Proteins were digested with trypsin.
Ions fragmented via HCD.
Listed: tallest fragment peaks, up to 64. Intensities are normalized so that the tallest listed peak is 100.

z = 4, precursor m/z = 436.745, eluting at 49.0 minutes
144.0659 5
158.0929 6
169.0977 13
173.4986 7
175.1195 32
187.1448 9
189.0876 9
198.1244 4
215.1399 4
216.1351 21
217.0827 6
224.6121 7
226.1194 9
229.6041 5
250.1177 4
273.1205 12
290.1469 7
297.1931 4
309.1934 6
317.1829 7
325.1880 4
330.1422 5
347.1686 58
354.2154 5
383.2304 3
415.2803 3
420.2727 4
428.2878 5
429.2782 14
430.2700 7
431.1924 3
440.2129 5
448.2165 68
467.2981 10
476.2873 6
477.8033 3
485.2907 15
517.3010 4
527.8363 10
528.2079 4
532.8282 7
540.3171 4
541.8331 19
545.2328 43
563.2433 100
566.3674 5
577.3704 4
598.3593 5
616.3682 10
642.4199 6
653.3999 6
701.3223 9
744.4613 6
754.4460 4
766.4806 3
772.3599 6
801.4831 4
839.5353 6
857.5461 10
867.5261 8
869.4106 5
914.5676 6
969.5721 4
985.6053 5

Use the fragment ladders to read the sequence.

At charge 4+, a precursor m/z of 436.745 gives a neutral mass of 1742.951 Da.

y ladder, read from the C-terminal end, beginning with water plus a proton (19.018):
y1 175.1195: +156.1017 = R
y2 290.1469: +115.0274 = D
y3 347.1686: +57.0217 = G
y4 448.2165: +101.0479 = T
y5 563.2433: +115.0268 = D
Difference between MH+ and the last y ion: 1180.71 = an unassigned stretch

The b series goes from the N-terminus, and its starting value is a proton (1.007):
b2 216.1351: +215.1278 = a gap that fits K + S (order open)
b3 317.1829: +101.0478 = T
b4 430.2700: +113.0871 = L/I
b5 517.3010: +87.0310 = S
b6 616.3682: +99.0672 = V
b7 744.4613: +128.0931 = K
b8 857.5461: +113.0848 = L/I

The complement of y 563.2433 lies 324.18 from b 857.5461: an unassigned stretch

What the steps support is <215.1278>TLSVKL<324.18>DTGDR; they leave the rest open. L = Leu or Ile.

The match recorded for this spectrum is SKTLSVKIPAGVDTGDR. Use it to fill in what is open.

215.1278 Da is SK, whose residues add up to 215.127.
324.18 Da is PAGV, whose residues add up to 324.180.
Peptide mass: 1742.953 Da (calculated).

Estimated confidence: 0.99
Ions assigned:
158.0929: y1-NH3+
169.0977: int. PA
175.1195: y1+
187.1448: int. TL-CO
189.0876: int. DT-CO
198.1244: b2-H2O+
215.1399: int. TL
216.1351: b2+
217.0827: int. DT
224.6121: y4++
226.1194: int. PAG
273.1205: y2-NH3+
290.1469: y2+
317.1829: b3+
325.1880: int. PAGV
330.1422: y3-NH3+
347.1686: y3+
420.2727: b8-H2O++
428.2878: int. LSVK
429.2782: b8++
430.2700: b4+
431.1924: y4-NH3+
440.2129: int. PAGVD
448.2165: y4+
477.8033: b9++
517.3010: b5+
532.8282: b11-H2O++
541.8331: b11++
545.2328: y5-H2O+
563.2433: y5+
598.3593: b6-H2O+
616.3682: b6+
701.3223: y7-H2O+
744.4613: b7+
772.3599: y8-H2O+
839.5353: b8-H2O+
857.5461: b8+
869.4106: y9-H2O+